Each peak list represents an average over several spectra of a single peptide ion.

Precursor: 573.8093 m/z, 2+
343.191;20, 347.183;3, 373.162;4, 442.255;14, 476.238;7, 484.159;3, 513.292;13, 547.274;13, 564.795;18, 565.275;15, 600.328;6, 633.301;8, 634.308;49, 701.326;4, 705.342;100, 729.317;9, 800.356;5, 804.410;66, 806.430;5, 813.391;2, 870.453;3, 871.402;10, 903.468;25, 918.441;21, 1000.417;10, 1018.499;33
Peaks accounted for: 476.238 (y4), 547.274 (y5), 634.308 (y6), 705.342 (y7), 804.410 (y8), 903.468 (y9), 1018.499 (y10), 343.191 (b3), 442.255 (b4), 513.292 (b5), 600.328 (b6), 564.795 (p-H2O++), 565.275 (p-NH3++), 373.162 (internal ATAE)
Peptide candidates: {"KDVVASATAER": "confident, 99%"}
Intensity explained: 82%; Backbone bonds with an ion: 7 of 10

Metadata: The sample was taken from Zea mays. Fragmentation = CID.